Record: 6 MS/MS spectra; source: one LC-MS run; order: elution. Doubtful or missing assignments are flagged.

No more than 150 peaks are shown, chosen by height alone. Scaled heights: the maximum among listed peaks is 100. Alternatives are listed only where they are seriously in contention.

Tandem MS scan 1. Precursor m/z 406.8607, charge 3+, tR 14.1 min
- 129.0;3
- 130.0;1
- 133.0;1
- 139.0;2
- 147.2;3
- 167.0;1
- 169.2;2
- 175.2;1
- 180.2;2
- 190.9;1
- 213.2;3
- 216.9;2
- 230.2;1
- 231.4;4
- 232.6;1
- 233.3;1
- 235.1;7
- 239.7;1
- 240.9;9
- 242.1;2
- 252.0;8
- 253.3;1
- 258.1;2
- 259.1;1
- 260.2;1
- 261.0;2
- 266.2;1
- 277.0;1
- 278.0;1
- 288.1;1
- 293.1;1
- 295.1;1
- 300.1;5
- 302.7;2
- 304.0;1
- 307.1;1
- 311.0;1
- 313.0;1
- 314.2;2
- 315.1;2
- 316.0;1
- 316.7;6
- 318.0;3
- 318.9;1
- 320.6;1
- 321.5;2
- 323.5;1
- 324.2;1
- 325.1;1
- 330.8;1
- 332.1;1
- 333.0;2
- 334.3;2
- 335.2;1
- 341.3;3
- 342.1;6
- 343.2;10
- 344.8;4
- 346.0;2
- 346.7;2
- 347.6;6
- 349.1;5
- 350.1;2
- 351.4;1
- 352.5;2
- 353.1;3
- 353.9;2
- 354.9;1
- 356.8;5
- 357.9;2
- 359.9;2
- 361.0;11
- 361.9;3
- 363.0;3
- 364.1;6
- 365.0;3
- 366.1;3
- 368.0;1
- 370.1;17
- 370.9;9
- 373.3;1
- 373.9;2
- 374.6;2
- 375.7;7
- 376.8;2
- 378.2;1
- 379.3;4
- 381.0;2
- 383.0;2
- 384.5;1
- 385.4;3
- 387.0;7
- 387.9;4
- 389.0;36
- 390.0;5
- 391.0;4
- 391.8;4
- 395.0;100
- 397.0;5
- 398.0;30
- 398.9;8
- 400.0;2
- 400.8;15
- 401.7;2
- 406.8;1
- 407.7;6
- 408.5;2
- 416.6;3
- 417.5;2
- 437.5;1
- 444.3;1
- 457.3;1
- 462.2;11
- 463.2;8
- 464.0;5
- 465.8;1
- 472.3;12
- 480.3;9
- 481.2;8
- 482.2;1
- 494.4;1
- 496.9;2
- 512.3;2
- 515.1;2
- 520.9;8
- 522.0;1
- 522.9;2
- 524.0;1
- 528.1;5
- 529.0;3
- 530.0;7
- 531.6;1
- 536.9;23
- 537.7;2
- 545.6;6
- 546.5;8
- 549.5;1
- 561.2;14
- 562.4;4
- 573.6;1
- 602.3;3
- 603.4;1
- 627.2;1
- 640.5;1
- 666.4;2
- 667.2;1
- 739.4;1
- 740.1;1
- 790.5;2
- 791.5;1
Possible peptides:
#1 C[+57.0215]PESGAHPVHK, 0.70
Fragment assignments: 147.2 y1+, 240.9 y4++, 258.1 b2+, 370.1 b7++, 400.8 precursor-H2O+++, 462.2 y4-H2O+, 472.3 y9-H2O++, 480.3 y4+, 536.9 b10++, 602.3 b6+, 603.4 b6+ isotope

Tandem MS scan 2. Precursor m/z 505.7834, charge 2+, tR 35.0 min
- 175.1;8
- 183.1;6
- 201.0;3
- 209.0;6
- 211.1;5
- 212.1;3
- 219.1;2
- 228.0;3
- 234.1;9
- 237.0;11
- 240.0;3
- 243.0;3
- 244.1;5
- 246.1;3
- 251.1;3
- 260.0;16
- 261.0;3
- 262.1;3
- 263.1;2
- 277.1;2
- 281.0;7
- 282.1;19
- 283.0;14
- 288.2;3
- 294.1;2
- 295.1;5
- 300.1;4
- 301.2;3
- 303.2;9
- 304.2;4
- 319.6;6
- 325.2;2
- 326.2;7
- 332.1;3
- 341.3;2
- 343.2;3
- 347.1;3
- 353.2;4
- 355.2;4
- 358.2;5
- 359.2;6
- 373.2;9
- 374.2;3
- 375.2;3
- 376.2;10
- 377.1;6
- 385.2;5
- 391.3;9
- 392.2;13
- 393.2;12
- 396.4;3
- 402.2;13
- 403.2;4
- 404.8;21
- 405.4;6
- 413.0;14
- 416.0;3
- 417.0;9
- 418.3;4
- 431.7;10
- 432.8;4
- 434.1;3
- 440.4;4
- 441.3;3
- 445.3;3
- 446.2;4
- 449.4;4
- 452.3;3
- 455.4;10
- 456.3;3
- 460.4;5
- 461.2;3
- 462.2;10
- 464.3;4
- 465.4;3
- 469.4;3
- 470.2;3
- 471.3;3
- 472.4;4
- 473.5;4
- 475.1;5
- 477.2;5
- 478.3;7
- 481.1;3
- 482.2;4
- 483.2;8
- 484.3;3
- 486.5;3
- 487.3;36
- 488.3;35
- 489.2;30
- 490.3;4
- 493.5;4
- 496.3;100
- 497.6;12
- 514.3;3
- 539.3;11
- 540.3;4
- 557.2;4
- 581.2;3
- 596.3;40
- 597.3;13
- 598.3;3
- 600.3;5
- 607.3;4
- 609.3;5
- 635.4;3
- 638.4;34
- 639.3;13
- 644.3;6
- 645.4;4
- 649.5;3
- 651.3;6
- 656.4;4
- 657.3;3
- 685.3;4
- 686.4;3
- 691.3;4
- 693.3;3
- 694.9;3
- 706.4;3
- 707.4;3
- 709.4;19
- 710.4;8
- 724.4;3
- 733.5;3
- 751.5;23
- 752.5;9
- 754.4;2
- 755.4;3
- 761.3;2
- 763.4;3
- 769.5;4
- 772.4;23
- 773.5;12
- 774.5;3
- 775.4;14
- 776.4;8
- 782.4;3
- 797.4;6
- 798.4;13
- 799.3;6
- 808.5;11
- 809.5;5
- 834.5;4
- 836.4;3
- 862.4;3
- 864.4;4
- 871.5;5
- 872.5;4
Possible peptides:
#1 MQIHVVQR, 0.65
Fragment assignments: 175.1 y1+, 260.0 b2+, 303.2 y2+, 373.2 b3+, 374.2 b3+ isotope, 376.2 y6++, 402.2 y3+, 403.2 y3+ isotope, 496.3 precursor-H2O++, 609.3 b5+, 638.4 y5+, 639.3 y5+ isotope, 751.5 y6+, 752.5 y6+ isotope, 836.4 b7+

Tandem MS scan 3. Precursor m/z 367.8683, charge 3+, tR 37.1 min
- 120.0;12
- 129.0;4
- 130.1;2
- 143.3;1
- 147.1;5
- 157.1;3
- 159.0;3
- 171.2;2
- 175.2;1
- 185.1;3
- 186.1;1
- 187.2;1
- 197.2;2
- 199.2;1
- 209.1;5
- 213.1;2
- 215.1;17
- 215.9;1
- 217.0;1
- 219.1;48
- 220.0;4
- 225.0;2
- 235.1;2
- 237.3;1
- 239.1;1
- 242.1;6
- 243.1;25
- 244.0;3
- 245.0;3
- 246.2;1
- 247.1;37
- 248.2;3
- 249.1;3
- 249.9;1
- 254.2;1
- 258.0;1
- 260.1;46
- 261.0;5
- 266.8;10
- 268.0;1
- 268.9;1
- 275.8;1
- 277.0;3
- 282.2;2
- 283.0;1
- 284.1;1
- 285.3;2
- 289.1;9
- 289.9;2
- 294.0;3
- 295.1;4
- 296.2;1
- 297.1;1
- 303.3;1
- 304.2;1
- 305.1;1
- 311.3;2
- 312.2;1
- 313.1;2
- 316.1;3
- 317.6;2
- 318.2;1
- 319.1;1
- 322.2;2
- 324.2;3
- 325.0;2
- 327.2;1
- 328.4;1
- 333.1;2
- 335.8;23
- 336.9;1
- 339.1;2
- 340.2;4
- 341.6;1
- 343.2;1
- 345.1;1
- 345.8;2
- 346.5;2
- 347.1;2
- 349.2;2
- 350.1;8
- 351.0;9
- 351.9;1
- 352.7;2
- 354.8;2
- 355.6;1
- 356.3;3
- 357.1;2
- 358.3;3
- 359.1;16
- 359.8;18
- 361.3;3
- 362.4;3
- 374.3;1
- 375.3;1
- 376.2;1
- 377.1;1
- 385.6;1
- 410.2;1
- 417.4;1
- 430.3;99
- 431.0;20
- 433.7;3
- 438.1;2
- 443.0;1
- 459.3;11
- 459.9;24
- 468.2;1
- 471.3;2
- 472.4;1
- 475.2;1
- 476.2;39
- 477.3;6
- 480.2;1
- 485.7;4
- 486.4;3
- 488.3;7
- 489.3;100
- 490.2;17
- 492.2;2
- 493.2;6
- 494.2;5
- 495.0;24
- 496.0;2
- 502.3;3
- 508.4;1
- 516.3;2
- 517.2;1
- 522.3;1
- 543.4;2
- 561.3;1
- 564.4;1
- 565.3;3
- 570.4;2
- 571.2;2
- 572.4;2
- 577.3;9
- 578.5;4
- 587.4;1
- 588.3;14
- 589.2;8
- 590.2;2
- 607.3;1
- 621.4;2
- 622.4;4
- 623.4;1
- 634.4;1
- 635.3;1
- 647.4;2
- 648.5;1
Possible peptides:
#1 LELVDDGGRK, 0.75
Fragment assignments: 147.1 y1+, 215.1 a2+, 243.1 b2+, 266.8 y5++, 356.3 b3+, 430.3 y8++, 495.0 y9++

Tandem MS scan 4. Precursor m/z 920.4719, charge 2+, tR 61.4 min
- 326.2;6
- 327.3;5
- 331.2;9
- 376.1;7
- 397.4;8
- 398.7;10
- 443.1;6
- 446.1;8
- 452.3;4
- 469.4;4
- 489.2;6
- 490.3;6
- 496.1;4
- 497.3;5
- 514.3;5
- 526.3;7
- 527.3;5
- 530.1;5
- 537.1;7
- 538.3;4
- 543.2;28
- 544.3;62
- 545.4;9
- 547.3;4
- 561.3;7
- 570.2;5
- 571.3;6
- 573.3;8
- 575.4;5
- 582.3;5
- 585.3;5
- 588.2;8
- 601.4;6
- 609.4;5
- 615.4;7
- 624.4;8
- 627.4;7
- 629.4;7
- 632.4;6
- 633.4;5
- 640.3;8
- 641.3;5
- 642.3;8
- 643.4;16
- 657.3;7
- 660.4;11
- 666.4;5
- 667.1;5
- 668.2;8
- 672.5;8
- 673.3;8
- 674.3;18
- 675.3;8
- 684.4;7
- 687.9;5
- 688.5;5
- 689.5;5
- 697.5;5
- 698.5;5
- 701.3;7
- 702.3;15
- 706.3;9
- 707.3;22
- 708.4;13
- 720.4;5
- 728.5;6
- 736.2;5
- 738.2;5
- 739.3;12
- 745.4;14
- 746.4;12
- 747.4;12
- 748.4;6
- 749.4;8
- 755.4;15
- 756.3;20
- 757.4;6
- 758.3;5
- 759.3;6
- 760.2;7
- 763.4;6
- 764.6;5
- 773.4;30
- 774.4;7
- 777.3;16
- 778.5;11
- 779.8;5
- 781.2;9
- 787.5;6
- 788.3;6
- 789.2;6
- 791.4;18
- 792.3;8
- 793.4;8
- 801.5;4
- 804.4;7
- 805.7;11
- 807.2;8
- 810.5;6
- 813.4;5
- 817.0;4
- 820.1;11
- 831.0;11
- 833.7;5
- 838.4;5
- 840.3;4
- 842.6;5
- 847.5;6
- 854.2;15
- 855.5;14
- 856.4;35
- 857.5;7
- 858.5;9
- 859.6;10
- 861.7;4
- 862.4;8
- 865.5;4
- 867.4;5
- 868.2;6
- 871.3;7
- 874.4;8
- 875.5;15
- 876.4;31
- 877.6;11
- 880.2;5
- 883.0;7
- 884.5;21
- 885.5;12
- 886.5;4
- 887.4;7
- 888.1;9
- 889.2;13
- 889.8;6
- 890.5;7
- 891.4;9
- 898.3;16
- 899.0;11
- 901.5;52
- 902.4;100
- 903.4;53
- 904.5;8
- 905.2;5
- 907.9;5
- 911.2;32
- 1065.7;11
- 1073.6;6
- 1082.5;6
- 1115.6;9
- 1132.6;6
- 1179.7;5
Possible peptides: no confident match

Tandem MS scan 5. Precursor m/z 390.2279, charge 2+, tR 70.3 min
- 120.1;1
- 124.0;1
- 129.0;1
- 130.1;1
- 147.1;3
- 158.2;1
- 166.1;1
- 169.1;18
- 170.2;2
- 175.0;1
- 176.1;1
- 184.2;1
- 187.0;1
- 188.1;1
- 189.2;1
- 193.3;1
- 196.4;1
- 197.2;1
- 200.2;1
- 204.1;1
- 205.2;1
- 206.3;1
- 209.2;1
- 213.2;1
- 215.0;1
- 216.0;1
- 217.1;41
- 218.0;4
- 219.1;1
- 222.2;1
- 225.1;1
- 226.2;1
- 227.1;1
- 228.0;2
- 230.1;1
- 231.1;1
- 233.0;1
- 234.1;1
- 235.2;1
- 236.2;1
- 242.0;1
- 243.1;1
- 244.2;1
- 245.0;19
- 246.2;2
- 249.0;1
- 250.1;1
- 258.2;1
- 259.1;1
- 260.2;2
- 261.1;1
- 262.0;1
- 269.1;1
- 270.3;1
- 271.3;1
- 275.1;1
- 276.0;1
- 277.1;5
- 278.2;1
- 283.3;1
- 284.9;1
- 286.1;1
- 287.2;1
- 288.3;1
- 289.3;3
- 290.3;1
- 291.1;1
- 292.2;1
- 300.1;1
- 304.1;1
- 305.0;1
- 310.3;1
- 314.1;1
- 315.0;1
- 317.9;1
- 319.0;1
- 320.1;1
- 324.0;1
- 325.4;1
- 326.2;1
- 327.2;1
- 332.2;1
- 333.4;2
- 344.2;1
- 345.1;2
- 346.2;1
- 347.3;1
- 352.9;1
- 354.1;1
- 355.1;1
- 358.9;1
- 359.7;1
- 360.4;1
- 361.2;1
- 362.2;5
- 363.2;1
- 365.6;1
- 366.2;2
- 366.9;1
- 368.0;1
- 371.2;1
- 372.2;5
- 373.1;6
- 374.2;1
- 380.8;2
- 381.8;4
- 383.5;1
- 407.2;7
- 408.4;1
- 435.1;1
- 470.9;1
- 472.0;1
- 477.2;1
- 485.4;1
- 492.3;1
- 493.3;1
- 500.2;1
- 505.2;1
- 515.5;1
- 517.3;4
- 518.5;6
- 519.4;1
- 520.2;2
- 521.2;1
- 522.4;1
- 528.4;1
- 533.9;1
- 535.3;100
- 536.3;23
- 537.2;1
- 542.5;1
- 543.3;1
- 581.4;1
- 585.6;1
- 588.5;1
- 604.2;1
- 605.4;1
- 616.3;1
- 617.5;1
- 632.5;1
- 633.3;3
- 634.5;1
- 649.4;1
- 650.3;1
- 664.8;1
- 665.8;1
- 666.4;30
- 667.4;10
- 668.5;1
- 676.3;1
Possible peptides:
#1 MIFAGIK, 0.30
Fragment assignments: 147.1 y1+, 217.1 a2+, 245.0 b2+, 260.2 y2+, 517.3 y5-H2O+, 535.3 y5+, 536.3 y5+ isotope, 633.3 b6+, 634.5 b6+ isotope

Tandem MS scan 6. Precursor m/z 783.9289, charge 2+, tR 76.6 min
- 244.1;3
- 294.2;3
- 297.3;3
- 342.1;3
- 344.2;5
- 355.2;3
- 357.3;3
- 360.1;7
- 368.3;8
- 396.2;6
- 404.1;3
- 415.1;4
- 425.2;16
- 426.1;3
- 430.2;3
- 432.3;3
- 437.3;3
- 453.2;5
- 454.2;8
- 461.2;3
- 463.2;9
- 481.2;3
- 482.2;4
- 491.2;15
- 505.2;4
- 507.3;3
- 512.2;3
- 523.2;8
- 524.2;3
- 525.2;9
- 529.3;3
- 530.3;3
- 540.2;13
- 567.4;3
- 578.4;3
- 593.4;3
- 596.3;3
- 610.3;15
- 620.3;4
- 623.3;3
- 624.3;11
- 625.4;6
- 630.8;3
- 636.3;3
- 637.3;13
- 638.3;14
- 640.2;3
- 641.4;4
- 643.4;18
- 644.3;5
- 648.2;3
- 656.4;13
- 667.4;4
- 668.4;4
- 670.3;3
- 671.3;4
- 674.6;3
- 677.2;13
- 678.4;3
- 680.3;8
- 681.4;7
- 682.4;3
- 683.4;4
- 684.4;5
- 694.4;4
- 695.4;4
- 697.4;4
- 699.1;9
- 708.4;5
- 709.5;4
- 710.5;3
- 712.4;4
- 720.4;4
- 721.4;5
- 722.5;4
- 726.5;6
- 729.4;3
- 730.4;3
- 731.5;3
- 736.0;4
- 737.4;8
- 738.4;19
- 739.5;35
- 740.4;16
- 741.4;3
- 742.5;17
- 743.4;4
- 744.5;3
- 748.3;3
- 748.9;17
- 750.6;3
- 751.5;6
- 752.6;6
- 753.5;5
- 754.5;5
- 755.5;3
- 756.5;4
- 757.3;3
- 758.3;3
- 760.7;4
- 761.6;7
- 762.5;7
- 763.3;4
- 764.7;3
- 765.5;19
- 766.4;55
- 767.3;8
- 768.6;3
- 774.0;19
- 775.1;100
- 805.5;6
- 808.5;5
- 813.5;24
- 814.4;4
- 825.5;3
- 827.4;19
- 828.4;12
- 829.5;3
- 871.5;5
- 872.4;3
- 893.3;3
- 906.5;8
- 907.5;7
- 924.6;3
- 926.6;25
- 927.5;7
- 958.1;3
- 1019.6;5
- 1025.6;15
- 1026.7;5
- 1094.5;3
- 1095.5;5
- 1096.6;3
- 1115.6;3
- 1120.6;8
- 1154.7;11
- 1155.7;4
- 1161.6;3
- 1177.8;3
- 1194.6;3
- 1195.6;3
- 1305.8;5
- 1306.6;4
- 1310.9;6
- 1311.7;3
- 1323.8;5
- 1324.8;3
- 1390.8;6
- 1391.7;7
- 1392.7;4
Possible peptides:
#1 QQGVEVLAVNVGEPK, 0.99
Mods: none; Theoretical neutral mass: 1565.8413 Da
Fragment assignments: 297.3 b3-NH3+, 396.2 b4-NH3+, 430.2 y4+, 525.2 b5-NH3+, 529.3 y5+, 623.3 b6-H2O+, 624.3 b6-NH3+, 641.4 b6+, 643.4 y6+, 644.3 y6+ isotope, 737.4 b7-NH3+, 742.5 y7+, 743.4 y7+ isotope, 775.1 precursor-H2O++, 813.5 y8+, 814.4 y8+ isotope, 825.5 b8+, 906.5 b9-H2O+, 924.6 b9+, 926.6 y9+, 927.5 y9+ isotope, 1025.6 y10+, 1026.7 y10+ isotope, 1120.6 b11-NH3+, 1154.7 y11+, 1155.7 y11+ isotope, 1305.8 b13-H2O+, 1323.8 b13+, 1324.8 b13+ isotope

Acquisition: Sample species: Thermaerobacillus caldiproteolyticus. Experimental condition: strain: 1A02591; material: culture supernatant (secretome); medium: casein medium (0.3% casein, 0.2% yeast extract, artificial seawater, pH 7.5); time: 12 h growth at 55°C; extract: TCA/acetone precipitated proteins, trypsin digest; genome: JAEILW000000000. Proteins were proteolysed with trypsin. Fragmentation by CID; spectra measured on LTQ Orbitrap Elite. Low-resolution MS/MS; allow 0.5 m/z on fragment masses.